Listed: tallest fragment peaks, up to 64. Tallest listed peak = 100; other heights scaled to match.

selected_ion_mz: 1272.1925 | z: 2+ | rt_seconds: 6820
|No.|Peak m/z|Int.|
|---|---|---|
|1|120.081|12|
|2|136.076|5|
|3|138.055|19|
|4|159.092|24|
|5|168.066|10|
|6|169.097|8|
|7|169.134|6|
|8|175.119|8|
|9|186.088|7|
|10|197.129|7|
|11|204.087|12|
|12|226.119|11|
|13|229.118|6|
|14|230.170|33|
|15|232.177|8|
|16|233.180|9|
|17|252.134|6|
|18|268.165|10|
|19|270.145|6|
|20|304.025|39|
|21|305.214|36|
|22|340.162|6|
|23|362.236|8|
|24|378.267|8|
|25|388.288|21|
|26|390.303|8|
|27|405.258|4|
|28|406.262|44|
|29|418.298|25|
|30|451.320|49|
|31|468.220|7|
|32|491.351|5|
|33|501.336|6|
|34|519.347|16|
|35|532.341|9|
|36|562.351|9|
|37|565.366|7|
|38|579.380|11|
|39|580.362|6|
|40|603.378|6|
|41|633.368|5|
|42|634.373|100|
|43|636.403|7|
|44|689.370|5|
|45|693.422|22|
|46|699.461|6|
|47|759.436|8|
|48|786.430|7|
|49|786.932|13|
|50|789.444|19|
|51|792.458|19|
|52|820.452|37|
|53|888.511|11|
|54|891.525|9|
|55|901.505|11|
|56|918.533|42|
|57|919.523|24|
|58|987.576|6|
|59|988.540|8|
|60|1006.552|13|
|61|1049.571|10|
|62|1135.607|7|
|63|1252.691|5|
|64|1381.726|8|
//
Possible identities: {"(+304.21)-TIDWVSFVEIMPQNQK(+304.21)": 0.99}
Elemental formula: C104[13C]14H185N23[15N]4O32S
Calculated monoisotopic mass: 2542.3751 Da
Bond coverage: 13 of 15
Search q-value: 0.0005
Neutral mass: 2542.370 Da
Ion assignments: 451.320 [y1], 579.380 [y2], 693.422 [y3], 918.533 [y5], 1049.571 [y6], 406.262 [b1], 519.347 [b2], 634.373 [b3], 820.452 [b4], 919.523 [b5], 1006.552 [b6], 1252.691 [b8], 1381.726 [b9], 562.351 [y2-NH3], 501.336 [b2-H2O], 901.505 [b5-H2O], 988.540 [b6-H2O], 1135.607 [b7-H2O], 378.267 [a1], 491.351 [a2], 792.458 [a4], 891.525 [a5], 226.119 [internal PQ], 229.118 [internal ID], 340.162 [internal PQN], 468.220 [internal PQNQ], 120.081 [Imm-F], 159.092 [Imm-W], 305.214 [whole tag]

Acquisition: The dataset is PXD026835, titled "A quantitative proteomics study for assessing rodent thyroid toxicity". Sample species: Rattus norvegicus. The proteins were cleaved with trypsin. The mass spectrometer used was Q Exactive HF, with HCD as the fragmentation method.